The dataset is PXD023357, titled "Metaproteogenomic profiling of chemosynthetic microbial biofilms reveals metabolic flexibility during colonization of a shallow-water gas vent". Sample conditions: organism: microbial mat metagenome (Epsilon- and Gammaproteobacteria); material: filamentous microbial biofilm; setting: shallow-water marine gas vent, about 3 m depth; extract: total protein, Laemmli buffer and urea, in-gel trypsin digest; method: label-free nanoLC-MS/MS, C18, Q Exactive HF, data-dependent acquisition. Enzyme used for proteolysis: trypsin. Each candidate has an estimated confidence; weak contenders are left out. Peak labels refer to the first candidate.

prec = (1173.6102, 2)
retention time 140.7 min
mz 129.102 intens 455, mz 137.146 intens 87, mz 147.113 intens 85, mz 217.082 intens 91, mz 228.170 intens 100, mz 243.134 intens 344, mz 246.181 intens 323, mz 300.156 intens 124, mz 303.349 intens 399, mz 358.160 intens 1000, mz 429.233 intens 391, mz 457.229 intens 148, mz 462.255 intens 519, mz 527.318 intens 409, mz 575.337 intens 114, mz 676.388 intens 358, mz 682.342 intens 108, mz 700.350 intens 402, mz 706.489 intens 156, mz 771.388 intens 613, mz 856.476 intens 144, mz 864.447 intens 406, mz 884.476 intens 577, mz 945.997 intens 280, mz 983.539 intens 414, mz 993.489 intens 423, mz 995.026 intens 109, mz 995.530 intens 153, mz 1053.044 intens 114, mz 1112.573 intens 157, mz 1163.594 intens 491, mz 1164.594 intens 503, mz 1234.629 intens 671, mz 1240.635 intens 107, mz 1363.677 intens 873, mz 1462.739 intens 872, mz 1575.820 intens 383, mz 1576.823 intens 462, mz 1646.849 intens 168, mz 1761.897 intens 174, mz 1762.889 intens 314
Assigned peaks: y1-H2O (129.10), y1 (147.11), internal SE (217.08), y2-H2O (228.17), b2 (243.13), y2 (246.18), internal DAL (300.16), b3 (358.16), a4 (429.23), b4 (457.23), y4 (462.26), y5 (575.34), y6 (676.39), y13++ (682.34), b6 (700.35), b7 (771.39), a8 (856.48), y8 (864.45), b8 (884.48), b9 (983.54), y9 (993.49), y19++ (995.03), y19++ isotope (995.53), b10 (1112.57), y11 (1163.59), p-H2O++ (1164.59), y12 (1234.63), b12 (1240.64), y13 (1363.68), y14 (1462.74), y15 (1575.82), y15 isotope (1576.82), y16 (1646.85), y17 (1761.90), y17 isotope (1762.89)
Likeliest peptide: LEDVKDALVEAGIEGMTISEVK [99%]
Calculated mass: 2345.2036 Da
Intensity explained: 90%
Bonds covered: 18 of 21
Order not shown by the fragments: L1-E2, G15-M16, S19-E20